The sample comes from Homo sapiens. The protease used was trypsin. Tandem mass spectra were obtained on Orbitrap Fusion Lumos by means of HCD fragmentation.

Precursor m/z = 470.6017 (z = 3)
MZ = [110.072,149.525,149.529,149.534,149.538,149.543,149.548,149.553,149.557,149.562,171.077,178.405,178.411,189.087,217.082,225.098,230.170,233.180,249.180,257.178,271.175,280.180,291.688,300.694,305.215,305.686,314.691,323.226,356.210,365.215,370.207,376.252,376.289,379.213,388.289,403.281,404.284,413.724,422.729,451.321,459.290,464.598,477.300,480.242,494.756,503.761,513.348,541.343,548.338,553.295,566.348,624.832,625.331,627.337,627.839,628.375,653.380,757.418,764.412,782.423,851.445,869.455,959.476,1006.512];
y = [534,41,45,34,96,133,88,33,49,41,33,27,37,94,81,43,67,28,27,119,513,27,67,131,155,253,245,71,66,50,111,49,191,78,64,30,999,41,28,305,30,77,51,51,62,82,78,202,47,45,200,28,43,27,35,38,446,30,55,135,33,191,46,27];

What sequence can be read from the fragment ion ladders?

Precursor at m/z 470.6017 and 3+, hence neutral mass 1408.783 Da.

y ions, from the C-terminus, starting at water plus a proton (19.018):
y1 451.321: +432.303 = K(+304.21)
y2 566.348: +115.027 = D
y3 653.380: +87.032 = S
y4 782.423: +129.043 = E
y5 869.455: +87.032 = S
y6 1006.512: +137.057 = H
Last y -> MH+ (whole peptide): 403.28 = V with the terminal +304.21

b series read N-terminus first; origin at a proton (1.007):
b1 404.284: +403.277 = V with the terminal +304.21
b2 541.343: +137.059 = H
b3 628.375: +87.032 = S
b4 757.418: +129.043 = E
b6 959.476: +202.058 = a gap that fits A + M, or D + S (order open)
Gap from the last b ion to MH+ - H2O: 432.30 = K(+304.21)

Matched peptide: [TMTpro]-VHSESDK[TMTpro]. Calculated mass: 1408.781 Da.

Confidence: 99%
Identified fragments:
| m/z | ion |
|---|---|
| 451.321 | y1 +K[TMTpro] |
| 566.348 | y2 +D |
| 653.380 | y3 +S |
| 782.423 | y4 +E |
| 869.455 | y5 +S |
| 1006.512 | y6 +H |
| 503.761 | y6²⁺ |
| 404.284 | b1 +[TMTpro]-V |
| 541.343 | b2 +H |
| 271.175 | b2²⁺ |
| 628.375 | b3 +S |
| 314.691 | b3²⁺ |
| 757.418 | b4 +E |
| 379.213 | b4²⁺ |
| 422.729 | b5²⁺ +S |
| 959.476 | b6 +D |
| 480.242 | b6²⁺ |
| 548.338 | y2-H2O |
| 764.412 | y4-H2O |
| 851.445 | y5-H2O |
| 494.756 | y6-H2O²⁺ |
| 305.686 | b3-H2O²⁺ |
| 370.207 | b4-H2O²⁺ |
| 413.724 | b5-H2O²⁺ |
| 376.289 | a1 |
| 513.348 | a2 |
| 464.598 | p-H2O³⁺ |
| 189.087 | internal SE-CO |
| 217.082 | internal SE |
| 225.098 | internal HS |
| 110.072 | imm. H |
| 305.215 | whole tag |